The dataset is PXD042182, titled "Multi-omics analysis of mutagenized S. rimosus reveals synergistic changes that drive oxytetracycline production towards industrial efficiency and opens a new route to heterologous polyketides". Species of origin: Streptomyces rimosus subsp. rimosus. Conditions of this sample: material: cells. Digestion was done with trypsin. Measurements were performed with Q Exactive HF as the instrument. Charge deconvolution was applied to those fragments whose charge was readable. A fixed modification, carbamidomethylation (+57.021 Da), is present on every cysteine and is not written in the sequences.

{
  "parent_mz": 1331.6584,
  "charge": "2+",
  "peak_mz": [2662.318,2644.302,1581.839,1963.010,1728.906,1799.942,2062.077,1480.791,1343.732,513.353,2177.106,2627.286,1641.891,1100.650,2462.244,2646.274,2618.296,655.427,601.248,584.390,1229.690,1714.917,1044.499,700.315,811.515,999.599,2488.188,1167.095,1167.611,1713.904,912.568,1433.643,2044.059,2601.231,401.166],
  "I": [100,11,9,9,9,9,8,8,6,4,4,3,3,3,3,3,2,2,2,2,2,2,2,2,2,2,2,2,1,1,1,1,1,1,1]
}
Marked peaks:
513.353  y4
584.390  y5
655.427  y6
811.515  y8
912.568  y9
999.599  y10
1100.650  y11
1229.690  y12
1343.732  y13
1480.791  y14
1581.839  y15
1728.906  y16
1799.942  y17
1963.010  y18
2062.077  y19
2177.106  y20
1167.095  y22²⁺
2462.244  y23
601.248  b6
700.315  b7
1433.643  b13
2488.188  b24
2044.059  y19-H2O
2662.318  precursor
401.166  internal EGVD
Possible peptides:
1) AEEGVDVYAFTHNETSTGVAAPIKR, confident
Modifications: none
Chemical formula: C116H180N32O40
Mass error: -0.5 ppm
Organism: Streptomyces rimosus
Observed mass: 2661.302 Da
Residues whose order the peaks leave open: A1-E2, G4-V5, G18-V19, P22-K24